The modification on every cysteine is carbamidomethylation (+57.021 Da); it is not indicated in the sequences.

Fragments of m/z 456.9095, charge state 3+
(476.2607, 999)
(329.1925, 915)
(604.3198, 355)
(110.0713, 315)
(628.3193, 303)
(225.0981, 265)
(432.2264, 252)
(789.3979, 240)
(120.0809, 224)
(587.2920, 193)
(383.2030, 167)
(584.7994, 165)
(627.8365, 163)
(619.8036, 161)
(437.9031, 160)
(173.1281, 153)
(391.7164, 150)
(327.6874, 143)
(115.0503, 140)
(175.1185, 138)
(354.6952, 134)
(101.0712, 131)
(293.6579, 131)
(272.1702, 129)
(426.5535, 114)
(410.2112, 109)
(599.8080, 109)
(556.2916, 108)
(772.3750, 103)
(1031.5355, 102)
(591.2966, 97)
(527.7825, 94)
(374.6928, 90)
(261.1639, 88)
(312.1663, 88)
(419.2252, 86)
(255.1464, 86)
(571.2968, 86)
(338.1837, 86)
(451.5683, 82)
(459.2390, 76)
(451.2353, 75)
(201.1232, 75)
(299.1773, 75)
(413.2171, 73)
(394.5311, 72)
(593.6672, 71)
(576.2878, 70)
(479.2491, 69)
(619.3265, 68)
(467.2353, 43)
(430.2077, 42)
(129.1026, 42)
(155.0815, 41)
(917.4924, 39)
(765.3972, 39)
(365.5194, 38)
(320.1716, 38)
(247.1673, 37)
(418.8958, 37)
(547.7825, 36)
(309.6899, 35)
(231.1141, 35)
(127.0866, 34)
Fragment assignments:
  175.12 y1+ +R
  272.17 y2+ +P
  329.19 y3+ +G
  476.26 y4+ +F
  604.32 y5+ +Q
  789.40 y7+ +GQ
  1031.54 y8+ +K[+114.0429]
  584.80 y9++ +H
  628.32 y10++ +S
  201.12 b2+ +LS
  338.18 b3+ +H
  765.40 b6+ +K[+114.0429]GQ
  383.20 b6++
  255.15 y2-NH3+
  312.17 y3-NH3+
  459.24 y4-NH3+
  587.29 y5-NH3+
  772.38 y7-NH3+
  576.29 y9-NH3++
  619.80 y10-NH3++
  320.17 b3-H2O+
  619.33 b5-H2O+
  374.69 b6-NH3++
  173.13 a2+
  451.24 p-NH3+++
  127.09 int. GP-CO
  155.08 int. GP
  225.10 int. SH
  430.21 int. QFGP
  467.24 int. SHK[+114.0429]
  101.07 immonium Q
  110.07 immonium H
  120.08 immonium F
  451.57 p-NH3+++ isotope
First choice: LSHK[+114.0429]GQQFGPR (near certain)
Modifications: a diglycine remnant of ubiquitin on K4
Formula: C59H93N21O17
Mass error: +0.6 ppm
Intensity explained: 68%
Cleavages seen: 9 of 10
Protein match: Next to BRCA1 gene 1 protein (Nbr1, P97432)
Protein's organism: Mus musculus

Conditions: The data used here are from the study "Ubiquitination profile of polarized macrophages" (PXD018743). Biological source: Mus musculus. Recorded for this sample: material: macrophages; treatment: vehicle (PBS); extract: K-ε-GG ubiquitin remnant peptide enrichment. Digestion enzyme: trypsin. The measurements used Q Exactive as the mass spectrometer and HCD for fragmentation.